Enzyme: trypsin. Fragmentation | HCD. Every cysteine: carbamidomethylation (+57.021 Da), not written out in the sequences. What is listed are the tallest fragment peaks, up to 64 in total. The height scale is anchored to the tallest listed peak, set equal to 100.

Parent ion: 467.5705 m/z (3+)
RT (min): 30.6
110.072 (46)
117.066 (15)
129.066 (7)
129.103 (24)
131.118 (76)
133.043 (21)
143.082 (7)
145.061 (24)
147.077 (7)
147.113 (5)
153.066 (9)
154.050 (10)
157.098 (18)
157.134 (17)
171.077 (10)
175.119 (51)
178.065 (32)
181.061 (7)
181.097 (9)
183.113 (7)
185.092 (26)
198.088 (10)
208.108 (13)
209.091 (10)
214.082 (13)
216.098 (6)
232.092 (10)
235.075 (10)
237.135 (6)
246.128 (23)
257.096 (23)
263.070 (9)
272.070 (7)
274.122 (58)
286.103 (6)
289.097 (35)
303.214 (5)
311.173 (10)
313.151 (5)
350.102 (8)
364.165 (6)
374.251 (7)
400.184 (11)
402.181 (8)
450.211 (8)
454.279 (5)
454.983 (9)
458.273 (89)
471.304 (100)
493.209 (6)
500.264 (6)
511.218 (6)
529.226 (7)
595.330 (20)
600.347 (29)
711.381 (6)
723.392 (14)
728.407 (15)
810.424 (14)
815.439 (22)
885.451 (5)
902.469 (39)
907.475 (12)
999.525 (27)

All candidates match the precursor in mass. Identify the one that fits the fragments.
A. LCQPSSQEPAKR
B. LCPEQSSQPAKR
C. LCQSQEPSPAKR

Answer: A, LCQPSSQEPAKR. Match counts for b and y ions: 12 for A, 5 for B and 8 for C.

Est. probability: 0.99
Fragment annotation: y(4) = 471.304, b(2) = 274.122, y(1) = 175.119, y(8) = 902.469, y(5) = 600.347, y(9) = 999.525, a(2) = 246.128, y(7) = 815.439, imm C(cam) = 133.043, y(6) = 728.407, internal QPSS = 400.184, b(3) = 402.181, y(3) = 374.251, internal PSSQE = 529.226, y(9)^2 = 500.264, y(6)-NH3 = 711.381, y(8)-NH3 = 885.451, y(2) = 303.214, y(4)-NH3 = 454.279, internal QPS = 313.151